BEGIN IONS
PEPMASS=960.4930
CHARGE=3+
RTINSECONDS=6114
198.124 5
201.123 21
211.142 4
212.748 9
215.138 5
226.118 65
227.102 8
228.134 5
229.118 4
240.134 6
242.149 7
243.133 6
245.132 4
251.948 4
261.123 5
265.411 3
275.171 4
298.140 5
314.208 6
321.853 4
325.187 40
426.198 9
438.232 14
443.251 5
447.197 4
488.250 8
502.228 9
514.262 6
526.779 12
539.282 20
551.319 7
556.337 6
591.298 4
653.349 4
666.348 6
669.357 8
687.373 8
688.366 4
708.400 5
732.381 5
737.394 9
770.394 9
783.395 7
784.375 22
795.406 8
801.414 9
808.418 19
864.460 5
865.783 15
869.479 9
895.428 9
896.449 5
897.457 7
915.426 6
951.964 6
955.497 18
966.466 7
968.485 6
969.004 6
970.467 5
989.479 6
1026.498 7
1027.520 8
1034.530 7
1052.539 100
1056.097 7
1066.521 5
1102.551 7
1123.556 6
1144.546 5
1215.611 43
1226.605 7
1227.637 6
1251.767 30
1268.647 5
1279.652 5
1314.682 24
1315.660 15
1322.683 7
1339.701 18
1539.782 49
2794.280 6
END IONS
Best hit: TVLELMNPEAQLPQVYPFAADLYQK selected as M+1 (prob. 0.90)
Modifications: none
Calculated monoisotopic mass: 2877.4623 Da
Intensity explained: 69%
Backbone bonds with an ion: 19 of 24
Organism: Homo sapiens
Neutral mass: 2878.457 Da (M+1 peak)
Order taken from the database: T1-V2, P8-E9, A10-Q11, P13-Q14, Q24-K25
Fragment ions: 275.171 is y2, 438.232 is y3, 551.319 is y4, 666.348 is y5, 737.394 is y6, 808.418 is y7, 955.497 is y8, 1052.539 is y9, 526.779 is y9²⁺, 1215.611 is y10, 1314.682 is y11, 1539.782 is y13, 770.394 is y13²⁺, 201.123 is b2, 314.208 is b3, 443.251 is b4, 556.337 is b5, 687.373 is b6, 801.414 is b7, 1027.520 is b9, 1226.605 is b11, 1339.701 is b12, 1034.530 is y9-H2O, 669.357 is b6-H2O, 783.395 is b7-H2O, 1322.683 is b12-NH3, 198.124 is int PQ-CO, 211.142 is int LP, 215.138 is int LE-CO, 226.118 is int PQ, 227.102 is int PE, 228.134 is int QV, 229.118 is int DL, 242.149 is int QL, 243.133 is int LE, 245.132 is int LM, 261.123 is int YP, 298.140 is int PEA, 325.187 is int PQV, 426.198 is int PEAQ, 488.250 is int PQVY, 502.228 is int PFAAD, 539.282 is int PEAQL

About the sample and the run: Taxonomy: Homo sapiens. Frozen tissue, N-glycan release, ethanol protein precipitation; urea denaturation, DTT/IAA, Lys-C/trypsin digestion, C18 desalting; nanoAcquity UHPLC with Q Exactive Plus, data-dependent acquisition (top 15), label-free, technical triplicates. Sample details: material: lung tissue; clinical group: lung adenocarcinoma tumor; method: nanoLC-MS/MS, Q Exactive Plus, data-dependent, label-free. Enzymatic digestion was performed using trypsin. These are HCD spectra.